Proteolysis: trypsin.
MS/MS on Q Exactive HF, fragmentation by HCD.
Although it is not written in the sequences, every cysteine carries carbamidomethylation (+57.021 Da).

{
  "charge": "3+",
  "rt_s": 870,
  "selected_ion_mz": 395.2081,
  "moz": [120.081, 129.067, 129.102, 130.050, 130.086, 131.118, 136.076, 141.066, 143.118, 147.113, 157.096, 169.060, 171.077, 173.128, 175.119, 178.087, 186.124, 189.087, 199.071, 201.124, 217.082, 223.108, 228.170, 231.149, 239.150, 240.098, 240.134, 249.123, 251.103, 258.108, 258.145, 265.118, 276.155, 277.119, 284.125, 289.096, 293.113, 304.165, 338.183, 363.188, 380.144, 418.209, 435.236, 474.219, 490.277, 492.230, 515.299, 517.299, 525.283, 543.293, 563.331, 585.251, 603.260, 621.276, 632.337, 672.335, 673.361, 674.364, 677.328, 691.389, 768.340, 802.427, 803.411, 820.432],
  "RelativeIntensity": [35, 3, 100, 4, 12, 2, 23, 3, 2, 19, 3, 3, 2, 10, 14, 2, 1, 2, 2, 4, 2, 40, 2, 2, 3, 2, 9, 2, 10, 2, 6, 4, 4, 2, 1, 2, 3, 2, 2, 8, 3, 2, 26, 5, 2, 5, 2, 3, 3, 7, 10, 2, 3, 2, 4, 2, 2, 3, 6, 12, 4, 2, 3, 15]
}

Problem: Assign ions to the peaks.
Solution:
m/z 435.236: y3
m/z 136.076: immonium Y
m/z 820.432: y6
m/z 175.119: y1
m/z 691.389: y5
m/z 563.331: y4
m/z 173.128: a2
m/z 201.124: b2
m/z 674.364: y5-NH3
m/z 380.144: SYE internal
m/z 803.411: y6-NH3
m/z 418.209: y3-NH3
m/z 802.427: y6-H2O
m/z 338.183: y2

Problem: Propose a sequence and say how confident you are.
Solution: ISYEQKPYR
ID confidence: 0.99